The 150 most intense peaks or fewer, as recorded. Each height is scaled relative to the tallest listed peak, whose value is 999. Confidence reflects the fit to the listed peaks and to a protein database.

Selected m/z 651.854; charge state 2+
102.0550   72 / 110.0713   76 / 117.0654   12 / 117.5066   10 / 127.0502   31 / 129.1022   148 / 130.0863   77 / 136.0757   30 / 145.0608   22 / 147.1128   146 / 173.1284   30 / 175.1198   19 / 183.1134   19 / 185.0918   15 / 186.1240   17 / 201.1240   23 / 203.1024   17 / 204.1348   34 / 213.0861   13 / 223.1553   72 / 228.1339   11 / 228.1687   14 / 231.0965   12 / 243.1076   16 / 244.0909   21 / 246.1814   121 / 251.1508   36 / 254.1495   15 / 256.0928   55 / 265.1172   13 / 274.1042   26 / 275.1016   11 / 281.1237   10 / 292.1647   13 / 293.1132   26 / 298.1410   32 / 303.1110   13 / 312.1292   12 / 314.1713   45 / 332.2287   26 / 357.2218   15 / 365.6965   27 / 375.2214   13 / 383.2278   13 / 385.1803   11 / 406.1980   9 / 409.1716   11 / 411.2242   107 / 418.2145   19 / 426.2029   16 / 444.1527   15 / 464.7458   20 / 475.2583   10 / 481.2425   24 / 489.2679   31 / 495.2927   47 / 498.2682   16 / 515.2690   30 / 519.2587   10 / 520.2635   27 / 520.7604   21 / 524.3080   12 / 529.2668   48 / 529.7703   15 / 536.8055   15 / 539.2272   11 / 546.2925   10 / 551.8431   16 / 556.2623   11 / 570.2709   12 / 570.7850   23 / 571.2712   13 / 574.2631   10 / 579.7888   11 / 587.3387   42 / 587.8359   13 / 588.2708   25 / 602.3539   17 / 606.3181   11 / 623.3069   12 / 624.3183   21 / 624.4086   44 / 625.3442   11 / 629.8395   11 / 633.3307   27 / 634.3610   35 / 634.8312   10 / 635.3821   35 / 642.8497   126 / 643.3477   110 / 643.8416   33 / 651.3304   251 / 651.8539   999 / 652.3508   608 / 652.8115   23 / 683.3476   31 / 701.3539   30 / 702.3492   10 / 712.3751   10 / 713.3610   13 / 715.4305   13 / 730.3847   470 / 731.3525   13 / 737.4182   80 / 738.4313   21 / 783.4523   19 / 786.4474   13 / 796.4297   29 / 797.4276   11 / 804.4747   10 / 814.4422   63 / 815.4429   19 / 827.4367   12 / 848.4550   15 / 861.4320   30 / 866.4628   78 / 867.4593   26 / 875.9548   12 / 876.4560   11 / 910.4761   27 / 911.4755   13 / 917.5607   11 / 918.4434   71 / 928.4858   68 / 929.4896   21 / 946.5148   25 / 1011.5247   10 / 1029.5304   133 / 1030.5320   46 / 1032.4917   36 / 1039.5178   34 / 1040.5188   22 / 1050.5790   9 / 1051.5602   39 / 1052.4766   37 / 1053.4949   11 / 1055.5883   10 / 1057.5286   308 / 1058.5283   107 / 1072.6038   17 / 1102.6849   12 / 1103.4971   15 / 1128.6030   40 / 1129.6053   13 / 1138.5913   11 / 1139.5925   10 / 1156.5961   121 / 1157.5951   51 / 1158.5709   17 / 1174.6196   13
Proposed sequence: ETSNRILNEVK
Chance of being right: 99%
Mods: none | Theoretical neutral mass: 1301.6939 Da | Intensity explained: 58% | Bond coverage: 8 of 10 | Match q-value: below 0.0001 | Protein: GMP synthase (glutamine-hydrolyzing) (Amuc_0738, B2UQ39) | Protein's organism: Akkermansia muciniphila | Precursor neutral mass: 1301.693 Da
Marked peaks: 651.8539: p²⁺ | 652.3508: p²⁺+i | 1057.5286: b9 | 129.1022: y1-H2O | 147.1128: y1 | 1029.5304: a9 | 642.8497: p-H2O²⁺ | 1156.5961: b10 | 246.1814: y2 | 643.3477: p-H2O²⁺+i | 1058.5283: b9+i | 130.0863: y1-NH3 | 102.0550: a1 | 928.4858: b8 | 814.4422: b7 | 1157.5951: b10+i | 529.2668: b9²⁺ | 1030.5320: a9+i | 587.3387: y10²⁺ | 1128.6030: a10 | 1039.5178: b9-H2O | 489.2679: y4 | 683.3476: b6-H2O | 701.3539: b6 | 796.4297: b7-H2O | 910.4761: b8-H2O | 520.2635: b9-H2O²⁺ | 588.2708: b5 | 1040.5188: b9-H2O+i | 929.4896: b8+i | 520.7604: b9-H2O²⁺+i | 464.7458: b8²⁺ | 815.4429: b7+i | 602.3539: y5 | 1072.6038: y9 | 203.1024: a2 | 536.8055: y9²⁺ | 529.7703: b9²⁺+i | 228.1687: y2-H2O | 375.2214: y3 | 911.4755: b8-H2O+i | 213.0861: b2-H2O | 786.4474: a7 | 587.8359: y10²⁺+i | 715.4305: y6 | 1129.6053: a10+i | 570.2709: b5-H2O | 231.0965: b2 | 797.4276: b7-H2O+i | 1138.5913: b10-H2O | 1055.5883: y9-NH3 | 1139.5925: b10-H2O+i
Another precursor seems to contribute: LSANGMPSASAAAR (2+), giving 175.1198: y1 | 201.1240: b2 | 574.2631: b6 | 633.3307: y7 | 730.3847: y8 | 918.4434: y10 | 1032.4917: y11

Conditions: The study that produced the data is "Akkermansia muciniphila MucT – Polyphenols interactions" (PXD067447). Origin (species): Akkermansia muciniphila ATCC BAA-835. Sample conditions: strain: MucT (ATCC BAA-835); material: cells; medium: basal medium; treatment: vehicle control; time: 21 h. Digestion protease: trypsin. For these measurements the instrument was Orbitrap Exploris 480 and fragmentation was done by HCD.